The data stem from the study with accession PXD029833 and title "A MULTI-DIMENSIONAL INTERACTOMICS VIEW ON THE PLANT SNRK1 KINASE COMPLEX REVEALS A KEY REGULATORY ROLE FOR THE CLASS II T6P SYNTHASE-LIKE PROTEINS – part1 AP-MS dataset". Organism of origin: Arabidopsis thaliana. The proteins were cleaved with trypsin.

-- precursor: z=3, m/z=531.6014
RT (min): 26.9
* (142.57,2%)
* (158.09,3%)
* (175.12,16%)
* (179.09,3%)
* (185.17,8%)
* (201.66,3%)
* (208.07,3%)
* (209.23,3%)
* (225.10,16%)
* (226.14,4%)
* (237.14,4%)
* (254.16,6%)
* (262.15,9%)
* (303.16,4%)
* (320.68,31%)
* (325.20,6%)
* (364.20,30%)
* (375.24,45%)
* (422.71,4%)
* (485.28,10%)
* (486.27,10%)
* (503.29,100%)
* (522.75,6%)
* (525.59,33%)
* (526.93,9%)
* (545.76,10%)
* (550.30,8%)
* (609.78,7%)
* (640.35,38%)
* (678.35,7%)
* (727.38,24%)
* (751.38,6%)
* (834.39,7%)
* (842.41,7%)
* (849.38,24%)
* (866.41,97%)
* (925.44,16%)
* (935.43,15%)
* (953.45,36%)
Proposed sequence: APRPQSNDSHQLSR
Confidence in the match: 0.99
PTMs: none
Molecular formula: C64H105N25O23
Mass error: +0.5 ppm
Bond coverage: 9 of 13
Neutral mass: 1591.782 Da
Residues the ladder does not order: A1-R3, P4-Q5, S6-N7
Ions assigned: 175.12 = y1; 262.15 = y2; 375.24 = y3; 503.29 = y4; 640.35 = y5; 320.68 = y5++; 727.38 = y6; 364.20 = y6++; 842.41 = y7; 325.20 = b3; 550.30 = b5; 751.38 = b7; 866.41 = b8; 953.45 = b9; 545.76 = b10++; 609.78 = b11++; 158.09 = y1-NH3; 485.28 = y4-H2O; 486.27 = y4-NH3; 849.38 = b8-NH3; 935.43 = b9-H2O; 525.59 = prec-H2O+++; 225.10 = SH internal; 254.16 = PR internal